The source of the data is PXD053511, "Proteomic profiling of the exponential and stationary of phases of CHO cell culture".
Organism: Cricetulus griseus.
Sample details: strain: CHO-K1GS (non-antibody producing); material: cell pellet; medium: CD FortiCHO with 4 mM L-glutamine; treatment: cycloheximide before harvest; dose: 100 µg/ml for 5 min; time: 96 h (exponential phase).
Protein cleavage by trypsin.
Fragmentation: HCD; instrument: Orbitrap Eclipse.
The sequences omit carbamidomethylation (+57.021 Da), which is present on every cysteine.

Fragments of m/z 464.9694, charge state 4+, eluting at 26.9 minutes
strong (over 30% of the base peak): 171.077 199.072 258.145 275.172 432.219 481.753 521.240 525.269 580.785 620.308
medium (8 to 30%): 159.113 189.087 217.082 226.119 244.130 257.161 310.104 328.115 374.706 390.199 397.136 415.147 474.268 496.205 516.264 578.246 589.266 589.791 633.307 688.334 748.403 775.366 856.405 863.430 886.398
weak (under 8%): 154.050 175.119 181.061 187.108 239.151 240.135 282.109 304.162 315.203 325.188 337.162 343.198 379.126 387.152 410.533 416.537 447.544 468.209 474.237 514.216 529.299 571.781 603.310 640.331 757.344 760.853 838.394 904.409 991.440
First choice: AQHPEDDHPQVEGLER, high, 90%
PTMs: none
Molecular formula: C77H117N25O29
Calculated monoisotopic mass: 1855.8449 Da
Precursor mass error: +1.9 ppm
Bonds covered: 7 of 15
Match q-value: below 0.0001
From protein: Pyridoxal-dependent decarboxylase domain-containing protein 1 (Pdxdc1, G3HFN7)
Protein positions: 770-785
Order taken from the database: A1-H3, P4-P9, G13-L14
Annotated peaks: 474.268 y4, 578.246 b10(2+), 304.162 y2, 603.310 y5, 760.853 y13(2+), 514.216 b9(2+), 337.162 b3, 175.119 y1
Looks chimeric with: ESESVDKVMDQK, 3+, precursor 465.55. Ions: 217.082 b2, 275.172 y2, 390.199 y3, 521.240 y4, 620.308 y5, 748.403 y6, 863.430 y7